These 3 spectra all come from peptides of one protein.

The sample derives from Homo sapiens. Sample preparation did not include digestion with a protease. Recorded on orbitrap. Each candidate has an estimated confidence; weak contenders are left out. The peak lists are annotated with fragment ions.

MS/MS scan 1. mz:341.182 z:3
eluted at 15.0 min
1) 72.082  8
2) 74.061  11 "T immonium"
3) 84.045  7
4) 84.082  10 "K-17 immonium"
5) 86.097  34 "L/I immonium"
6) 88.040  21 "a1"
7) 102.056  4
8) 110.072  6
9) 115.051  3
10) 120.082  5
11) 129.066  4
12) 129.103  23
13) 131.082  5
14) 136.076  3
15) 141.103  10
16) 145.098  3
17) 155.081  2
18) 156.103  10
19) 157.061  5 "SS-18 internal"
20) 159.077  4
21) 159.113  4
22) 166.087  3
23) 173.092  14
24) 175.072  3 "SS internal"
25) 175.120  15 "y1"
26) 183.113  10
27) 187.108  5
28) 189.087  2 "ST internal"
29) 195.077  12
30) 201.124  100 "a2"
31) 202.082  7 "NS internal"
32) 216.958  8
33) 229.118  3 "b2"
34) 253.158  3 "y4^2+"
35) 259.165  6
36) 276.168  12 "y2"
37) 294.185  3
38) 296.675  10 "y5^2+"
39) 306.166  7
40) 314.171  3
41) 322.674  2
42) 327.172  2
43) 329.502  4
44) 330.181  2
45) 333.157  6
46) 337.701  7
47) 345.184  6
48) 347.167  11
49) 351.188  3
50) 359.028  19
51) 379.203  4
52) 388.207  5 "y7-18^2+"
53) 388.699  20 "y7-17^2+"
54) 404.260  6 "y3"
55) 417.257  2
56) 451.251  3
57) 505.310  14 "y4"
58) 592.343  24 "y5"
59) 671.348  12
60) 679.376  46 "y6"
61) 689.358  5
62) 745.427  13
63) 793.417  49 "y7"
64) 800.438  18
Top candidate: DINSSTKTR, 0.99

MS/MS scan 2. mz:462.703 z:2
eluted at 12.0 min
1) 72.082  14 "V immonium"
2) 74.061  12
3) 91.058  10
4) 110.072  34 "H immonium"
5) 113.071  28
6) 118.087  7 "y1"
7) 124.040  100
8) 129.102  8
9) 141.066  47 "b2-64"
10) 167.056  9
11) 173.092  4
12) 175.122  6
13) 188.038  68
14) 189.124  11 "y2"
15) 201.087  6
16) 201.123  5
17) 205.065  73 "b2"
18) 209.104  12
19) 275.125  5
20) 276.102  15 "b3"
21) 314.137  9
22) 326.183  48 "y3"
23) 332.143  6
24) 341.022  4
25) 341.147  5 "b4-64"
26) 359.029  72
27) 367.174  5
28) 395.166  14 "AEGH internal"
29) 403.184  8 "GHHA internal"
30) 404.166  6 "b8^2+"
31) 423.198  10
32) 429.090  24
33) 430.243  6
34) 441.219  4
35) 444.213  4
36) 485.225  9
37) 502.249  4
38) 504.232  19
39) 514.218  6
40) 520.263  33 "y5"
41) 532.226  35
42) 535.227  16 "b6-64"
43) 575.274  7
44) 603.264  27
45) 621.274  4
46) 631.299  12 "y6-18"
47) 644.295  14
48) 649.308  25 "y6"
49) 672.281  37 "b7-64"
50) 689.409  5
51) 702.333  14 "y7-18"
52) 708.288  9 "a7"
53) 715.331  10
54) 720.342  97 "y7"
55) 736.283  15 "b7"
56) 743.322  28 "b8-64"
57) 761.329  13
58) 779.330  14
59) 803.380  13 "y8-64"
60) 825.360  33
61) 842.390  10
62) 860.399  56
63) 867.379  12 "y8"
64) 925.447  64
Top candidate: GM(+15.99)AEGHHAV, 0.99

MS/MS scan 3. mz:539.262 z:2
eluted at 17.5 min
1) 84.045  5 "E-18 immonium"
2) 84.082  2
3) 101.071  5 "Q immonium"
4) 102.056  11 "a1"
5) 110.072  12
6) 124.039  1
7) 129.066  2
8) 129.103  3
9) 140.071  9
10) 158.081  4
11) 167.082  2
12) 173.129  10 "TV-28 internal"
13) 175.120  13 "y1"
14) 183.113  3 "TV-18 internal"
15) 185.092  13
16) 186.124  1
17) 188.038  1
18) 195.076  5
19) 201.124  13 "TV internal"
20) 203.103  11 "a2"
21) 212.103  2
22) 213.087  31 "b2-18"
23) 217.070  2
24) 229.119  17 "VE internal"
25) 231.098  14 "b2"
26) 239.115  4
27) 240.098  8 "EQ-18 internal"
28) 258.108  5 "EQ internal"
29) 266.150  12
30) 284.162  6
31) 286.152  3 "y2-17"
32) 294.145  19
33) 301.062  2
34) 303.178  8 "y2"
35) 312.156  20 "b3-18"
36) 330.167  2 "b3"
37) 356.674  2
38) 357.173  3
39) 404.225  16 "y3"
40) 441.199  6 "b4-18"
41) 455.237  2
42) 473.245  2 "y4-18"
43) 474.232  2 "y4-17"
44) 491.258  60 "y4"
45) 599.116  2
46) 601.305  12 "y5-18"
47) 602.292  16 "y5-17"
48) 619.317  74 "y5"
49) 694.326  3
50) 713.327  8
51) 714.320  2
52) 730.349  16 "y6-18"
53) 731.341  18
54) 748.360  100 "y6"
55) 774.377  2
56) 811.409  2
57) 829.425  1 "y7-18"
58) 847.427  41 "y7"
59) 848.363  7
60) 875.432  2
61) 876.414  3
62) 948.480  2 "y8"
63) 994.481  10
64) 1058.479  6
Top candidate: ETVEQSTQR, 0.99

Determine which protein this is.
KN motif and ankyrin repeat domain-containing protein 1 (KANK1, Q14678).

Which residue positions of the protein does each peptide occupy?
ETVEQSTQR (355-363), DINSSTKTR (726-734), GMAEGHHAV (1045-1053).

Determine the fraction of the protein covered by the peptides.
27 out of 1352 residues (2%).